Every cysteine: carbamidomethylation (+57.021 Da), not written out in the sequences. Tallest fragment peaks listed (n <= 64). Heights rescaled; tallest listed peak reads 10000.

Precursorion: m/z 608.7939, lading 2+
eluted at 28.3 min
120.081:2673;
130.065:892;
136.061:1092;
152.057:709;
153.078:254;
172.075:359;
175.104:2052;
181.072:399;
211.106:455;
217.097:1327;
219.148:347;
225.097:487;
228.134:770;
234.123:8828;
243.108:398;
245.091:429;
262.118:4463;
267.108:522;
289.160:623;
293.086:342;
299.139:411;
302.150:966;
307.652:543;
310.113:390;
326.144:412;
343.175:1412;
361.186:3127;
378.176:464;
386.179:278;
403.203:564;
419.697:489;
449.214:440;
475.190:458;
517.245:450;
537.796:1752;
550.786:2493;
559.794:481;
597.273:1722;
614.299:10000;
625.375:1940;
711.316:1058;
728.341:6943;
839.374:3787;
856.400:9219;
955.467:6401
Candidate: NFVQNPNNNR
Confidence: 0.99
Modifications: none
Elemental formula: C50H77N19O17
Error: -1.0 ppm
Share of listed intensity explained: 77%
Bond coverage: 7 of 9
Taxon: Homo sapiens
Observed mass: 1215.573 Da
Order not shown by the fragments: N1-F2, N9-R10
Peaks accounted for: imm. F (120.081) | internal VQ (228.134) | a2 (234.123) | internal QN (243.108) | b2-NH3 (245.091) | b2 (262.118) | y2 (289.160) | y5-NH3 2+ (299.139) | y5 2+ (307.652) | internal NPN (326.144) | b3-H2O (343.175) | b3 (361.186) | y3-NH3 (386.179) | y3 (403.203) | y4 (517.245) | y5-NH3 (597.273) | y5 (614.299) | y6-NH3 (711.316) | y6 (728.341) | y7-NH3 (839.374) | y7 (856.400) | y8 (955.467)

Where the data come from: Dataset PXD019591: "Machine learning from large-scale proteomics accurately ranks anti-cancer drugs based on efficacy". Sample: Homo sapiens. The sample: material: cancer cell line. Protease used: trypsin. These spectra were measured on Q Exactive Plus.